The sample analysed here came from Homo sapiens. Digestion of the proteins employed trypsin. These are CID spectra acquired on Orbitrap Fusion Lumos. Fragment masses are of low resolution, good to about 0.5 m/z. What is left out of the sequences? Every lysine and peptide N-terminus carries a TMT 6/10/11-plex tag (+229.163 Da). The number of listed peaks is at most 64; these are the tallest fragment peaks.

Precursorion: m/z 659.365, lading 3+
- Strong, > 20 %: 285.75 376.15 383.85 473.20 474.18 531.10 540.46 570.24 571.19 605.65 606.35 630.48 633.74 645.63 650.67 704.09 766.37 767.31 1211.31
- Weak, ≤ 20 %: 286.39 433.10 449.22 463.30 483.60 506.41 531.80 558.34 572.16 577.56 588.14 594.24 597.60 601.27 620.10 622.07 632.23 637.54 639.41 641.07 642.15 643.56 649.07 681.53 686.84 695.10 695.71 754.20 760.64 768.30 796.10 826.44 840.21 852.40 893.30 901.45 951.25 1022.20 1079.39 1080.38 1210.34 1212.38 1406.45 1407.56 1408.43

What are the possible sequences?
LMNEFTNMPVPPK
Assignment confidence: 99%
Other possibilities: -

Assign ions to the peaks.
* 376.15 = y_1
* 473.20 = y_2
* 570.24 = y_3
* 285.75 = y_3++
* 766.37 = y_5
* 383.85 = y_5++
* 449.22 = y_6++
* 506.41 = y_7++
* 630.48 = y_9++
* 588.14 = b_3
* 483.60 = b_6++
* 1079.39 = b_7
* 540.46 = b_7++
* 1210.34 = b_8
* 605.65 = b_8++
* 1406.45 = b_10
* 704.09 = b_10++
* 531.10 = b_7-H2O++
* 695.10 = y_10++ or b_10-H2O++
* 767.31 = y_5 iso1
* 1080.38 = b_7 iso1

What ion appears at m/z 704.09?
That's b_10++ at m/z 704.09, in other words the first 10 residues (LMNEFTNMPV), charge 2+.